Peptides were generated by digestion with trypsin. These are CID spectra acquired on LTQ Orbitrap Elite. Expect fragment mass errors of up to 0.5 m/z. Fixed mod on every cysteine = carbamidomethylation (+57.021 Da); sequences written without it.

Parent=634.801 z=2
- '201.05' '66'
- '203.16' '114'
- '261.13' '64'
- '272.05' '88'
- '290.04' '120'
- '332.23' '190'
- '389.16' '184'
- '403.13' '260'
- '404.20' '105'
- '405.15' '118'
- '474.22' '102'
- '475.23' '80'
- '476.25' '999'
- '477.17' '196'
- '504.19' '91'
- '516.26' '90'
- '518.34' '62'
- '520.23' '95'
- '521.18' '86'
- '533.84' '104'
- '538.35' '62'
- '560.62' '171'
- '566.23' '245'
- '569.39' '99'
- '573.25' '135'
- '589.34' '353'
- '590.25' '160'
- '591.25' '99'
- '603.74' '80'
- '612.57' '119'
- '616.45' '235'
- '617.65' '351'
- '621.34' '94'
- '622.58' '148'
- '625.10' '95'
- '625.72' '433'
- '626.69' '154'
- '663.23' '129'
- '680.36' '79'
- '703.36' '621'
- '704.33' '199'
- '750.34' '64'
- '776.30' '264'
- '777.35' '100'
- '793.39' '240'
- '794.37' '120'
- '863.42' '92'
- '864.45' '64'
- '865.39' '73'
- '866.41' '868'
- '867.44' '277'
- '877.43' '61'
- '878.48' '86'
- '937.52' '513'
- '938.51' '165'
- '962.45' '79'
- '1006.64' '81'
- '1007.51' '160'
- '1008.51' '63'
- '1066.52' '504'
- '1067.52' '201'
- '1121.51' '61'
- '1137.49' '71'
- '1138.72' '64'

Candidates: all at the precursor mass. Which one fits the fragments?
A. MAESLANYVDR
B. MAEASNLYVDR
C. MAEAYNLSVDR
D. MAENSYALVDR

C (MAEAYNLSVDR).

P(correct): 0.99
Marked peaks: {"b2+": 203.16, "y2+": 290.04, "b3+": 332.23, "y3+": 389.16, "b4+": 403.13, "y4+": 476.25, "y4+ isotope": 477.17, "y9++": 533.84, "a5+": 538.35, "b5+": 566.23, "y10++": 569.39, "y5+": 589.34, "y5+ isotope": 590.25, "precursor-H2O++": 625.72, "b6-NH3+": 663.23, "b6+": 680.36, "y6+": 703.36, "y6+ isotope": 704.33, "b7-NH3+": 776.30, "b7-NH3+ isotope": 777.35, "b7+": 793.39, "b7+ isotope": 794.37, "b8-NH3+": 863.42, "b8-NH3+ isotope": 864.45, "y7+": 866.41, "y7+ isotope": 867.44, "y8+": 937.52, "y8+ isotope": 938.51, "b9-NH3+": 962.45, "y9+": 1066.52, "y9+ isotope": 1067.52, "y10+": 1137.49}